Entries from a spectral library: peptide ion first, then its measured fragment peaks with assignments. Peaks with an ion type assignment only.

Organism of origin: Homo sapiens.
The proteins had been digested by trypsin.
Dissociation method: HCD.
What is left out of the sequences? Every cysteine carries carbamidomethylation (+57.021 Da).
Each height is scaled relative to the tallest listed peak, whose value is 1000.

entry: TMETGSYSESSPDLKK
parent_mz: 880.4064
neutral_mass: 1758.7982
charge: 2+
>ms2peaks
(129.102 189) <y1-18>
(136.076 90) <immonium Y>
(147.112 111) <y1>
(157.097 620) <int. SP-28>
(185.092 91) <int. SP>
(205.100 1000) <a2>
(213.087 186) <int. PD>
(231.097 106) <int. ET>
(233.095 603) <b2>
(242.187 78) <int. LK>
(261.090 123) <int. ME>
(275.207 172) <y2>
(326.171 147) <int. PDL>
(344.128 90) <b3-18>
(362.137 313) <b3>
(388.291 174) <y3>
(454.264 184) <int. PDLK>
(502.194 82) <b5-18>
(589.227 82) <b6-18>
(600.371 455) <y5>
(687.403 170) <y6>
(774.437 242) <y7>
(903.478 162) <y8>
(990.509 493) <y9>
(1153.571 294) <y10>
(1240.605 164) <y11>
(1297.626 406) <y12>
(1398.675 390) <y13>
(1527.713 210) <y14>
Assignment confidence: secure